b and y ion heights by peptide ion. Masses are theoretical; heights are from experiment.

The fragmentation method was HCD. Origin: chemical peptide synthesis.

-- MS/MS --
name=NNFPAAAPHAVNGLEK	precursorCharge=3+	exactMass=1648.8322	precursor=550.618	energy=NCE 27
| Ion m/z | rel. int. | label |
| ----- | ----- | ----- |
| 147.113 | 10 | y(1) |
| 229.093 | 300 | b(2) |
| 276.155 | 20 | y(2) |
| 376.162 | 150 | b(3) |
| 434.238 | 20 | y(8)++ |
| 482.764 | 80 | y(9)++ |
| 518.283 | 50 | y(10)++ |
| 553.801 | 70 | y(11)++ |
| 560.304 | 10 | y(5) |
| 589.320 | 160 | y(12)++ |
| 637.846 | 1000 | y(13)++ |
| 659.372 | 20 | y(6) |
| 711.380 | 240 | y(14)++ |
| 730.409 | 30 | y(7) |
| 768.402 | 10 | y(15)++ |
| 867.468 | 20 | y(8) |
| 964.521 | 190 | y(9) |
| 1035.558 | 30 | y(10) |
| 1106.595 | 20 | y(11) |
| 1177.632 | 10 | y(12) |

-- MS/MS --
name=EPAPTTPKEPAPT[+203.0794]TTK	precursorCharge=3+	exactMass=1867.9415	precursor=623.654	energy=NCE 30
| Ion m/z | rel. int. | label |
| ----- | ----- | ----- |
| 147.113 | 760 | y(1) |
| 227.103 | 440 | b(2) |
| 248.160 | 1000 | y(2) |
| 349.208 | 850 | y(3) |
| 411.721 | 180 | b(8)++ |
| 786.412 | 460 | y(13)++ |
| 822.436 | 810 | b(8) |

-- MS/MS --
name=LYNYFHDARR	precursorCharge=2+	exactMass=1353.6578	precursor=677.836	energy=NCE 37
| Ion m/z | rel. int. | label |
| ----- | ----- | ----- |
| 175.119 | 1000 | y(1) |
| 277.155 | 540 | b(2) |
| 327.675 | 130 | y(5)++ |
| 331.220 | 30 | y(2) |
| 391.198 | 480 | b(3) |
| 401.209 | 150 | y(6)++ |
| 402.257 | 390 | y(3) |
| 482.741 | 210 | y(7)++ |
| 517.284 | 130 | y(4) |
| 539.763 | 260 | y(8)++ |
| 554.261 | 60 | b(4) |
| 621.294 | 330 | y(9)++ |
| 654.343 | 120 | y(5) |
| 701.329 | 20 | b(5) |
| 801.411 | 80 | y(6) |
| 838.388 | 40 | b(6) |
| 953.415 | 110 | b(7) |
| 964.475 | 40 | y(7) |
| 1024.452 | 30 | b(8) |
| 1078.518 | 60 | y(8) |
| 1180.553 | 90 | b(9) |

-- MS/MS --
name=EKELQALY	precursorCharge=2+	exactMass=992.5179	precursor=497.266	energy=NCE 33
| Ion m/z | rel. int. | label |
| ----- | ----- | ----- |
| 182.081 | 1000 | y(1) |
| 258.145 | 80 | b(2) |
| 295.165 | 170 | y(2) |
| 314.669 | 10 | b(5)++ |
| 387.187 | 70 | b(3) |
| 500.271 | 50 | b(4) |
| 628.330 | 70 | b(5) |
| 699.367 | 290 | b(6) |
| 812.451 | 70 | b(7) |

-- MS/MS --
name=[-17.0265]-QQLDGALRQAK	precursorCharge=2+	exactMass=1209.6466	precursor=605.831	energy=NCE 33
| Ion m/z | rel. int. | label |
| ----- | ----- | ----- |
| 147.113 | 230 | y(1) |
| 218.150 | 140 | y(2) |
| 240.098 | 780 | b(2) |
| 308.200 | 10 | y(5)++ |
| 343.719 | 20 | y(6)++ |
| 346.208 | 60 | y(3) |
| 353.182 | 240 | b(3) |
| 372.230 | 1000 | y(7)++ |
| 429.743 | 240 | y(8)++ |
| 433.230 | 20 | b(8)++ |
| 468.209 | 90 | b(4) |
| 486.285 | 260 | y(9)++ |
| 502.310 | 190 | y(4) |
| 525.230 | 170 | b(5) |
| 532.778 | 10 | b(10)++ |
| 596.267 | 60 | b(6) |
| 615.394 | 230 | y(5) |
| 686.431 | 100 | y(6) |
| 743.452 | 430 | y(7) |
| 858.479 | 360 | y(8) |
| 865.453 | 90 | b(8) |
| 971.563 | 90 | y(9) |
| 993.511 | 80 | b(9) |
| 1064.548 | 90 | b(10) |

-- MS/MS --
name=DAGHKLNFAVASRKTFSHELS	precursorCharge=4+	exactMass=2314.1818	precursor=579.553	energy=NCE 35
| Ion m/z | rel. int. | label |
| ----- | ----- | ----- |
| 106.050 | 540 | y(1) |
| 110.071 | 1000 | imm. H |
| 187.071 | 660 | b(2) |
| 219.134 | 400 | y(2) |
| 244.093 | 180 | b(3) |
| 311.669 | 60 | b(6)++ |
| 348.177 | 40 | y(3) |
| 360.172 | 300 | y(6)++ |
| 368.690 | 100 | b(7)++ |
| 381.152 | 320 | b(4) |
| 442.225 | 260 | b(8)++ |
| 454.577 | 60 | y(12)+++ |
| 477.743 | 380 | b(9)++ |
| 478.256 | 240 | y(13)+++ |
| 485.235 | 80 | y(4) |
| 499.276 | 60 | b(14)+++ |
| 509.247 | 260 | b(5) |
| 527.277 | 260 | b(10)++ |
| 562.796 | 40 | b(11)++ |
| 596.309 | 120 | y(10)++ |
| 610.992 | 80 | b(17)+++ |
| 622.331 | 340 | b(6) |
| 631.828 | 540 | y(11)++ |
| 645.686 | 60 | y(17)+++ |
| 656.678 | 540 | b(18)+++ |
| 681.362 | 940 | y(12)++ |
| 684.363 | 60 | b(13)++ |
| 691.373 | 140 | y(18)+++ |
| 699.692 | 440 | b(19)+++ |
| 710.380 | 260 | y(19)+++ |
| 716.881 | 460 | y(13)++ |
| 719.336 | 160 | y(6) |
| 736.374 | 180 | b(7) |
| 737.387 | 120 | b(20)+++ |
| 790.415 | 120 | y(14)++ |
| 847.436 | 80 | y(15)++ |
| 883.442 | 60 | b(8) |
| 903.979 | 80 | y(16)++ |
| 954.479 | 60 | b(9) |
| 968.026 | 60 | y(17)++ |